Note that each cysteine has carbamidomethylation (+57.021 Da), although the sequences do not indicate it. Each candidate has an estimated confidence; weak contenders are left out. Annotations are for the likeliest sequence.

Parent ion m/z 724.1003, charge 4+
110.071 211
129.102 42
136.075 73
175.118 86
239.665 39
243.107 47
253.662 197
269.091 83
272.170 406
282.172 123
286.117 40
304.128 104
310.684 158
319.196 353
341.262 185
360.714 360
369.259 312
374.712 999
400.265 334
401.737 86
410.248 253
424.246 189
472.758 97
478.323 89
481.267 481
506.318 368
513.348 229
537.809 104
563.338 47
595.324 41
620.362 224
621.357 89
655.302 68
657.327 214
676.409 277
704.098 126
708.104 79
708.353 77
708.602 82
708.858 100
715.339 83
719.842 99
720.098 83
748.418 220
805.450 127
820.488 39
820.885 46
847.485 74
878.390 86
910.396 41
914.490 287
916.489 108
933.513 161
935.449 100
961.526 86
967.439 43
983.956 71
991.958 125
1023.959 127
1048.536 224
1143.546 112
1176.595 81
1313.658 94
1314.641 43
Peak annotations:
* 175.118 = y1
* 272.170 = y2
* 400.265 = y3
* 513.348 = y4
* 676.409 = y5
* 805.450 = y6
* 933.513 = y7
* 1048.536 = y8
* 1176.595 = y9
* 1313.658 = y10
* 657.327 = y10(2+)
* 910.396 = y14(2+)
* 1023.959 = y16(2+)
* 369.259 = b3
* 506.318 = b4
* 253.662 = b4(2+)
* 563.338 = b5
* 282.172 = b5(2+)
* 620.362 = b6
* 310.684 = b6(2+)
* 748.418 = b7
* 374.712 = b7(2+)
* 847.485 = b8
* 424.246 = b8(2+)
* 961.526 = b9
* 481.267 = b9(2+)
* 537.809 = b10(2+)
* 595.324 = b11(2+)
* 916.489 = y7-NH3
* 878.390 = y14-CH4SO(2+)
* 991.958 = y16-CH4SO(2+)
* 472.758 = b9-NH3(2+)
* 341.262 = a3
* 478.323 = a4
* 708.104 = p-CH4SO(4+)
* 719.842 = p-NH3(4+)
* 243.107 = internal GGQ
* 110.071 = immonium H
* 136.075 = immonium Y
* 708.353 = p-CH4SO(4+)+i
* 708.602 = p-CH4SO(4+)+2i
* 708.858 = p-CH4SO(4+)+3i
* 720.098 = p-NH3(4+)+i
Interpretation: RLVHGGQVNLDM(ox)EDHQDQEYIKPR
Posterior probability: 0.99
Next best: none found
Modifications: oxidation on M12
Chemical formula: C122H193N39O41S
Explained intensity: 75%
Bonds covered: 19 of 23
Protein: UBX domain-containing protein 2B (UBXN2B, Q14CS0)
Neutral mass: 2892.372 Da
Order not fixed by the main ion series: R1-V3, M12-D14

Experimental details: This one is from Homo sapiens. The spectra were recorded with HCD fragmentation.